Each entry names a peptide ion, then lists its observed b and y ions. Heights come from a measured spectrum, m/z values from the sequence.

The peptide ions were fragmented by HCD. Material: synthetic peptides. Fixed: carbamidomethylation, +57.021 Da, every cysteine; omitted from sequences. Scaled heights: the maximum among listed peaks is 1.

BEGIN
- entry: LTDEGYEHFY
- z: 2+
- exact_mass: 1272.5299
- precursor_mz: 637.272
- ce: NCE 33
182.0812:0.11 = y1
215.1390:0.61 = b2
329.1496:0.23 = y2
330.1660:0.17 = b3
459.2086:0.16 = b4
466.2085:1.00 = y3
473.2010:0.02 = b8++
516.2300:0.01 = b5
580.7302:0.02 = y9++
595.2511:0.27 = y4
758.3144:0.14 = y5
815.3359:0.54 = y6
944.3785:0.33 = y7
945.3948:0.15 = b8
1059.4054:0.69 = y8
1160.4531:0.39 = y9
END

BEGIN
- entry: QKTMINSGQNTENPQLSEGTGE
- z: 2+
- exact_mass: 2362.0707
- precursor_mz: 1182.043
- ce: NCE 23
205.0819:0.07 = y2
306.1296:0.09 = y3
358.2085:0.03 = b3
363.1510:0.17 = y4
492.1936:0.23 = y5
579.2256:0.65 = y6
602.3331:0.09 = b5
692.3098:0.29 = y7
716.3760:0.06 = b6
803.4080:0.03 = b7
820.3683:0.05 = y8
836.3914:0.07 = b15++
892.9334:0.12 = b16++
917.4211:1.00 = y9
936.4495:0.07 = b17++
988.4880:0.10 = b9
1000.9708:0.18 = b18++
1029.4814:0.14 = b19++
1031.4640:0.27 = y10
1080.0052:0.12 = b20++
1102.5310:0.04 = b10
1108.5160:0.06 = b21++
1160.5066:0.06 = y11
1203.5786:0.03 = b11
1261.5543:0.06 = y12
1332.6212:0.21 = b12
1375.5972:0.06 = y13
1446.6642:0.50 = b13
1503.6558:0.04 = y14
1560.6772:0.06 = y15
1647.7092:0.03 = y16
1671.7755:0.11 = b15
1761.7522:0.08 = y17
1784.8596:0.25 = b16
1871.8916:0.05 = b17
END

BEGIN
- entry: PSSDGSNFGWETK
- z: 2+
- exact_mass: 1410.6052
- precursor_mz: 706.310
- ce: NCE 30
147.1128:0.88 = y1
185.0921:1.00 = b2
248.1605:0.62 = y2
272.1241:0.27 = b3
377.2031:0.27 = y3
387.1510:0.47 = b4
563.2824:0.22 = y4
620.3038:0.60 = y5
767.3723:0.26 = y6
968.4472:0.27 = y8
1025.4686:0.48 = y9
1140.4956:0.31 = y10
1227.5277:0.66 = y11
1314.5597:0.93 = y12
END

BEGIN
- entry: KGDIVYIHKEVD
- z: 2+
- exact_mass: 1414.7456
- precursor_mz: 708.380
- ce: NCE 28
134.0448:0.04 = y1
186.1237:0.04 = b2
233.1132:0.05 = y2
301.1506:0.16 = b3
362.1558:0.03 = y3
414.2347:0.11 = b4
463.7584:0.03 = b8++
490.2508:0.21 = y4
513.3031:0.16 = b5
527.8058:0.38 = b9++
592.3271:1.00 = b10++
615.8219:0.03 = y10++
627.3097:0.25 = y5
641.8613:0.96 = b11++
644.3326:0.07 = y11++
676.3665:0.10 = b6
740.3937:0.09 = y6
789.4505:0.19 = b7
903.4570:0.17 = y7
926.5094:0.24 = b8
1002.5255:0.11 = y8
1054.6044:0.09 = b9
1115.6095:0.05 = y9
1183.6470:0.02 = b10
1230.6365:0.02 = y10
1287.6580:0.07 = y11
END

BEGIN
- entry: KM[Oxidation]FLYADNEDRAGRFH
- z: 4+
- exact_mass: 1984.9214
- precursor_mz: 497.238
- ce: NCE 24
156.0768:0.16 = y1
367.8443:0.05 = y9+++
372.2066:0.05 = y6++
406.1866:0.09 = y10+++
423.2061:0.11 = b3
429.7201:0.05 = y7++
429.8657:0.15 = y11+++
484.2201:0.13 = y12+++
494.2414:0.07 = y8++
536.2901:0.55 = b4
551.2629:0.37 = y9++
608.7763:0.93 = y10++
644.2949:1.00 = y11++
699.3535:0.29 = b5
725.8265:0.23 = y12++
770.3906:0.06 = b6
END

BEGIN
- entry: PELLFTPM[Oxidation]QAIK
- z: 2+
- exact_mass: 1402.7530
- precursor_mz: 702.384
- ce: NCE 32
147.1128:0.31 = y1
227.1026:1.00 = b2
260.1969:0.10 = y2
340.1867:0.98 = b3
453.2708:0.23 = b4
589.3361:0.06 = y10++
600.3392:0.09 = b5
701.3868:0.06 = b6
703.3807:0.49 = y6
804.4284:0.31 = y7
951.4968:0.44 = y8
1064.5809:0.24 = y9
1177.6649:0.17 = y10
END